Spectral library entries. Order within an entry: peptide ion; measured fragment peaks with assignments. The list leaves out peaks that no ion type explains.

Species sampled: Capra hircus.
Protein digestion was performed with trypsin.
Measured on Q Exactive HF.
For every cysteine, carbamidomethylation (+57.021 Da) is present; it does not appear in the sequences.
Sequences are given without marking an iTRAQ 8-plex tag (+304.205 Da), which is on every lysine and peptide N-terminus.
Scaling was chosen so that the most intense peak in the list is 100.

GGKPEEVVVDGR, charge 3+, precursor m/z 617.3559
112.088 7 imm(R-NH3)
158.093 7 y(1)-NH3
175.119 18 y(1)
215.117 6 y(2)-NH3
232.141 100 y(2)
347.169 5 y(3)
356.147 12 int PEE
362.230 20 b(1)
419.252 9 b(2)
426.276 12 b(3)++
455.213 6 int PEEV
545.305 7 y(5)
603.861 15 b(6)++
644.375 10 y(6)
653.384 5 b(7)++
755.411 5 y(7)-H2O
773.423 12 y(7)
902.462 5 y(8)
999.511 25 y(9)
Estimated confidence: 99%

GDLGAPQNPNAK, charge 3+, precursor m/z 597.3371
305.210 29 whole tag
362.230 13 b(1)
367.222 11 y(4)++
451.312 44 y(1)
477.255 67 b(2)
522.350 22 y(2)
590.343 16 b(3)
619.363 10 y(3)-NH3
636.392 21 y(3)
647.361 100 b(4)
690.402 40 a(5)
718.398 93 b(5)
733.447 31 y(4)
1057.547 9 b(8)
Estimated confidence: 99%

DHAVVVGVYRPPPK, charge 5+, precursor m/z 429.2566
110.071 28 imm(H)
112.087 6 imm(R-NH3)
136.076 9 imm(Y)
270.146 4 b(2)-H2O++
274.686 2 y(2)++
279.151 90 b(2)++
305.210 4 whole tag
305.663 4 b(3)-H2O++
314.669 100 b(3)++
320.171 9 int YR
323.215 5 y(3)++
355.199 3 b(4)-H2O++
364.203 65 b(4)++
413.738 29 b(5)++
419.237 4 int VYR
420.235 30 b(1)
451.314 15 y(1)
467.603 11 b(10)+++
476.262 18 int GVYR
491.783 5 b(7)++
529.299 3 a(2)
531.324 10 y(6)++
548.368 10 y(2)
557.296 10 b(2)
609.368 6 y(8)++
628.331 11 b(3)
645.428 2 y(3)
727.400 7 b(4)
742.474 3 y(4)
826.467 3 b(5)
Estimated confidence: 99%

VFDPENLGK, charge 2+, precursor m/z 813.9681
199.107 4 int PE-CO
227.101 8 int PE
305.208 28 whole tag
341.146 17 int PEN
342.130 3 int DPE
376.282 20 a(1)
404.277 81 b(1)
451.314 17 y(1)
454.228 6 int PENL
456.166 3 int DPEN
508.335 28 y(2)
523.352 7 a(2)
551.347 20 b(2)
621.424 10 y(3)
666.372 100 b(3)
735.462 11 y(4)
864.492 5 y(5)
892.459 8 b(5)
961.557 52 y(6)
1006.507 9 b(6)
1076.573 4 y(7)
1223.655 6 y(8)
Estimated confidence: 99%

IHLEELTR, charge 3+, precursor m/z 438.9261
102.055 2 imm(E)
110.071 100 imm(H)
112.087 2 imm(R-NH3)
158.092 4 y(1)-NH3
175.119 11 y(1)
197.128 1 int LT-H2O
215.139 5 int LT
223.156 6 int HL-CO
241.082 1 int EE-H2O
243.134 5 int LE
251.151 4 int HL
259.093 4 int EE
259.140 7 y(2)-NH3
276.166 3 y(2)
278.179 10 b(2)++
334.722 1 b(3)++
354.166 1 int LEE-H2O
372.175 4 int LEE
372.226 2 y(3)-NH3
389.251 5 y(3)
390.299 6 a(1)
399.241 2 b(4)++
418.292 38 b(1)
449.240 1 y(7)++
463.764 1 b(5)++
500.282 1 y(4)-H2O
518.293 9 y(4)
527.356 2 a(2)
555.350 3 b(2)
629.329 4 y(5)-H2O
630.316 1 y(5)-NH3
647.336 18 y(5)
760.419 16 y(6)
897.473 2 y(7)
Estimated confidence: 99%

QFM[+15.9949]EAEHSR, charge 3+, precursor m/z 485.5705
101.071 13 imm(Q)
102.055 7 imm(E)
110.071 28 imm(H)
175.120 27 y(1)
200.109 8 y(3)++
262.150 12 y(2)
399.210 18 y(3)
405.274 11 a(1)
433.274 100 b(1)
528.255 15 y(4)
580.330 13 b(2)
599.291 25 y(5)
728.332 12 y(6)
811.373 11 y(7)-CH4SO
Estimated confidence: 99%